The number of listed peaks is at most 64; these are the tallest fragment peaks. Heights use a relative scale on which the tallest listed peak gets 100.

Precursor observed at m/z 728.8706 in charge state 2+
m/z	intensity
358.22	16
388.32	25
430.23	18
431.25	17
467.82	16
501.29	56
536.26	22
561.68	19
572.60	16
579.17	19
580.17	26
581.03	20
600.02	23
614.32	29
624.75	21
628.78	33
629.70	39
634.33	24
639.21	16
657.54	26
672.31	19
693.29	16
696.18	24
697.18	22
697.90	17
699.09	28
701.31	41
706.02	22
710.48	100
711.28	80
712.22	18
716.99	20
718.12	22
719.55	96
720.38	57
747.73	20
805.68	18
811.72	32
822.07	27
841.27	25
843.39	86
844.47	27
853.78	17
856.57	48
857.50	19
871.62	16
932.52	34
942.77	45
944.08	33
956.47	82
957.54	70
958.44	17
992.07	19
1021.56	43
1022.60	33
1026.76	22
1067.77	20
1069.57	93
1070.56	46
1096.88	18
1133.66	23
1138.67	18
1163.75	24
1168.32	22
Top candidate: SSNVLLFDDFTAK [confident]
Modifications: none; Chemical formula: C66H101N15O22; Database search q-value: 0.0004; Organism: Ceratopteris richardii; Order taken from the database: S1-V4, D8-F10, T11-K13
Fragment annotation:
358.22	16	?
388.32	25	b4
430.23	18	?
431.25	17	?
467.82	16	?
501.29	56	b5
536.26	22	?
561.68	19	?
572.60	16	?
579.17	19	?
580.17	26	?
581.03	20	?
600.02	23	?
614.32	29	b6
624.75	21	?
628.78	33	?
629.70	39	?
634.33	24	?
639.21	16	?
657.54	26	?
672.31	19	?
693.29	16	?
696.18	24	y6
697.18	22	?
697.90	17	?
699.09	28	?
701.31	41	?
706.02	22	?
710.48	100	?
711.28	80	?
712.22	18	?
716.99	20	?
718.12	22	?
719.55	96	precursor-H2O^2
720.38	57	?
747.73	20	?
805.68	18	?
811.72	32	?
822.07	27	?
841.27	25	?
843.39	86	y7
844.47	27	y7+i
853.78	17	?
856.57	48	?
857.50	19	?
871.62	16	?
932.52	34	?
942.77	45	?
944.08	33	?
956.47	82	y8
957.54	70	?
958.44	17	?
992.07	19	?
1021.56	43	?
1022.60	33	?
1026.76	22	?
1067.77	20	?
1069.57	93	y9
1070.56	46	y9+i
1096.88	18	?
1133.66	23	?
1138.67	18	b10
1163.75	24	?
1168.32	22	?

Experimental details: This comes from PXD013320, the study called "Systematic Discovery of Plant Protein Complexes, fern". The sample was prepared from Ceratopteris richardii. Sample conditions: run type: fraction series; material: frond extract; extract: native extract, size exclusion chromatography. The protein sample was treated with trypsin for digestion. Mass spectrometer: Orbitrap Fusion. Expect fragment mass errors of up to 0.5 m/z.